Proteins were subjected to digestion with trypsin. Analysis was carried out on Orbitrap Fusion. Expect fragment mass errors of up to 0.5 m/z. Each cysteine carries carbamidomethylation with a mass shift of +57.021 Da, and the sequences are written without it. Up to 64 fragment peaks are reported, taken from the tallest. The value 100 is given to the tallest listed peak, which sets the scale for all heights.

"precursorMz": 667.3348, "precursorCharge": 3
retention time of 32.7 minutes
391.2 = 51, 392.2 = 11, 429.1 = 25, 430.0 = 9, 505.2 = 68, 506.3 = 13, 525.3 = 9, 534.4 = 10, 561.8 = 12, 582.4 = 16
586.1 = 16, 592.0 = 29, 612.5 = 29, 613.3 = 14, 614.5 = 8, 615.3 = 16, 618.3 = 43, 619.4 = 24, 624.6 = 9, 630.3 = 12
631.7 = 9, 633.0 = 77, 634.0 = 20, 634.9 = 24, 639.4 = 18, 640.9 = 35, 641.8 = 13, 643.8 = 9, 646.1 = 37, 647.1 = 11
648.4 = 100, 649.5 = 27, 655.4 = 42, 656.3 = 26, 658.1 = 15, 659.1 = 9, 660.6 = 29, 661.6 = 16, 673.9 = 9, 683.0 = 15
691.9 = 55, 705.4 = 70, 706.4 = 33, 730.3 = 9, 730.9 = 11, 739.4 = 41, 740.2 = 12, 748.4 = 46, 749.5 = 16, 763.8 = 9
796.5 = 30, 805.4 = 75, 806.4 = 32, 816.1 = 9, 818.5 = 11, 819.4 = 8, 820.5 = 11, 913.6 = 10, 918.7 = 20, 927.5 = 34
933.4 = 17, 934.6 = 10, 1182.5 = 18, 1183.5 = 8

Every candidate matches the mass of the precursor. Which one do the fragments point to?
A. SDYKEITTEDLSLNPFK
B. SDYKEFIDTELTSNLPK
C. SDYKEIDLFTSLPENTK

Answer: A (SDYKEITTEDLSLNPFK).

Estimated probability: 99%
Assigned peaks:
ion	m/z
y3	391.2
y3 13C	392.2
y4	505.2
y4 13C	506.3
b9-H2O²⁺	525.3
b9²⁺	534.4
y10²⁺	582.4
b10²⁺	592.0
y5	618.3
y11²⁺	633.0
b11-H2O²⁺	639.4
b11²⁺	648.4
b12²⁺	691.9
y6	705.4
y6 13C	706.4
b13-H2O²⁺	739.4
b13²⁺	748.4
b14²⁺	805.4
y7	818.5
b16²⁺	927.5
y8	933.4
b10	1182.5
b10 13C	1183.5